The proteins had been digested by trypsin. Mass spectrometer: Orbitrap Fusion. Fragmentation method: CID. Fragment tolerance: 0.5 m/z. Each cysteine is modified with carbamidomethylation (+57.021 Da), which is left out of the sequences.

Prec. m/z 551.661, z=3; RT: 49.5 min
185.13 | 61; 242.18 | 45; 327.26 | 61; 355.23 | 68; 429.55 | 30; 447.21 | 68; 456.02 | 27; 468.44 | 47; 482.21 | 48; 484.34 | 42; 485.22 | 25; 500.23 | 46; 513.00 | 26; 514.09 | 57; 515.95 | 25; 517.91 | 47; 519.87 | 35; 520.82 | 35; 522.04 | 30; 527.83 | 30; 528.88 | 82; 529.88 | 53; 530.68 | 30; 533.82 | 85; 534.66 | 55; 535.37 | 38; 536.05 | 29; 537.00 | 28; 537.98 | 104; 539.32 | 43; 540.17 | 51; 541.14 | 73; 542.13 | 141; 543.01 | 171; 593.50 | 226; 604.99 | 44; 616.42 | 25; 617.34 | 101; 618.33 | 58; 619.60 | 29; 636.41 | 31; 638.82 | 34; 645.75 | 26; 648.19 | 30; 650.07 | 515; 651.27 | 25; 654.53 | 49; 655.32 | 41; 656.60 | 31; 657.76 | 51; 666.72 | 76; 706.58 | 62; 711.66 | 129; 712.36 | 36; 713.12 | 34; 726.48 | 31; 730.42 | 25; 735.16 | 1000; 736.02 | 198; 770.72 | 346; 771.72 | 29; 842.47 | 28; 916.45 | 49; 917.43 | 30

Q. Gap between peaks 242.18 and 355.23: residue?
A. A difference of 113.05 is observed; it matches leucine or isoleucine (L/I), residue mass 113.08.

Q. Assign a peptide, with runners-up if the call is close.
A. IAGLLEEQGIQVARR (0.99)

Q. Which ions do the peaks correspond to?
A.
m/z 185.13: b2+
m/z 242.18: b3+
m/z 355.23: b4+
m/z 468.44: b5+
m/z 528.88: y9++
m/z 593.50: y10++
m/z 617.34: b12-H2O++
m/z 650.07: y11++
m/z 706.58: y12++
m/z 735.16: y13++
m/z 770.72: y14++

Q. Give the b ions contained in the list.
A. b2, b3, b4 and b5.

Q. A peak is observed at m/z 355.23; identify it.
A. The ion b4+ gives the peak at m/z 355.23; it corresponds to the first 4 residues (IAGL), charge 1+.

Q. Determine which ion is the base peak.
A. The annotation at m/z 735.16 is y13++, which stands for the last 13 residues (GLLEEQGIQVARR), charge 2+.